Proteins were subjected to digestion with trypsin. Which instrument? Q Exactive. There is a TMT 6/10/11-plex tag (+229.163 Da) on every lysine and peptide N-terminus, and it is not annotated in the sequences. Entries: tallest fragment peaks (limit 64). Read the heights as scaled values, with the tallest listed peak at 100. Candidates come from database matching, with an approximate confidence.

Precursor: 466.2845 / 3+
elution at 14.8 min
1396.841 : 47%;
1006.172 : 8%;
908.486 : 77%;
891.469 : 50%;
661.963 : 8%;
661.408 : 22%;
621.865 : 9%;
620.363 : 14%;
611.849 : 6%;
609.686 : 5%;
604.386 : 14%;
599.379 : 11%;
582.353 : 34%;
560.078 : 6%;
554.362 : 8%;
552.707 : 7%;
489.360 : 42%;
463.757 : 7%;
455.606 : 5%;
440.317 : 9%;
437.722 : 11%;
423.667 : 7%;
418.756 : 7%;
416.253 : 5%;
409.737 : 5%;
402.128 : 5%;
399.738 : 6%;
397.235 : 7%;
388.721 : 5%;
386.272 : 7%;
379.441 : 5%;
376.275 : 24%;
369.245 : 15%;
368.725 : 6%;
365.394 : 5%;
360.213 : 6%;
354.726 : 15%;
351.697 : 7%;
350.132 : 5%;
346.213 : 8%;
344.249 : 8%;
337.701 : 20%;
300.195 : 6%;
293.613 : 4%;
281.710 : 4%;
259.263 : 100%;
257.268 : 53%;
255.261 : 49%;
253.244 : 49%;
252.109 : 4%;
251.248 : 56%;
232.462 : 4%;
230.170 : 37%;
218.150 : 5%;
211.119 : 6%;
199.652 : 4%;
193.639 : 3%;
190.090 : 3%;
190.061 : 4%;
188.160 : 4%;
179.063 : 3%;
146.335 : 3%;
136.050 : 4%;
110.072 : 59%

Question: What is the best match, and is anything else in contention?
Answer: RVNHGDLK (99%)

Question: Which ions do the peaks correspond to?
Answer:
imm. H: 110.07
b1++: 193.64
tag ion: 230.17
b3++: 300.20
b4-NH3++: 360.21
b4++: 368.73
y1: 376.28
b1: 386.27
b5-NH3++: 388.72
b5++: 397.24
y5++: 399.74
y2: 489.36
b3-NH3: 582.35
b3: 599.38
y3: 604.39
y4: 661.41
b6-NH3: 891.47
b6: 908.49
precursor: 1396.84